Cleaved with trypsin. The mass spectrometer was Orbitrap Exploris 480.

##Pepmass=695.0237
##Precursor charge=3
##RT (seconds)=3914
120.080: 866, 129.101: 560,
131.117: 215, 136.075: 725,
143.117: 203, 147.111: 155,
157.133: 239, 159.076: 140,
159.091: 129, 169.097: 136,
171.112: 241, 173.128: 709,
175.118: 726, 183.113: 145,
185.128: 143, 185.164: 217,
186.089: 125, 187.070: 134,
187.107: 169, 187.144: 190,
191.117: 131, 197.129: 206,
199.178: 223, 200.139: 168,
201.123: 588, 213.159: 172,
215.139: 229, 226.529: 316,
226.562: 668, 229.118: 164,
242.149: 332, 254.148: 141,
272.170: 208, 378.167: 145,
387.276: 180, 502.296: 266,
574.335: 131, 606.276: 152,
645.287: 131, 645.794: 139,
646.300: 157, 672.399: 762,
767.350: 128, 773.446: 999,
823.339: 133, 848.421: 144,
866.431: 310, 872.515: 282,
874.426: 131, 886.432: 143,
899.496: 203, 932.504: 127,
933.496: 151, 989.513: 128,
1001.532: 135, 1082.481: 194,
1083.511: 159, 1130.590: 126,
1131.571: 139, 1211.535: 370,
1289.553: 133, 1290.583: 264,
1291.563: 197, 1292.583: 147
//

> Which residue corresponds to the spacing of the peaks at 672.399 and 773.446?
The residue mass of threonine (T) is 101.048, which matches the gap of 101.047.

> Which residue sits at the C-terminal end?
Arginine, i.e. R.

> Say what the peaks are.
y1 +R: 175.118
y3 +LV: 387.276
y4 +D: 502.296
y6 +GI: 672.399
y7 +T: 773.446
y8 +V: 872.515
y10 +EE: 1130.590
b2 +LQ: 242.149
b6: 767.350
b7 +V: 866.431
b9 +SE: 1082.481
b10 +E: 1211.535
b10(2+): 606.276
b7-H2O: 848.421
b11-H2O: 1292.583

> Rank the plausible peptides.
{"LQVEHC[Carbamidomethyl]VSEEVTGIDLVR": "99%"}

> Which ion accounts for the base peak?
What appears at m/z 773.446 is y7, namely the last 7 residues (TGIDLVR), charge 1+.

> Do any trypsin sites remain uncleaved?
No missed sites.

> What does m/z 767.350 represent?
Ion b6 is the peak at m/z 767.350: the first 6 residues (LQVEHC), charge 1+.

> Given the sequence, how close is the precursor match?
Theoretical m/z = 695.0211, thus error = +3.7 ppm.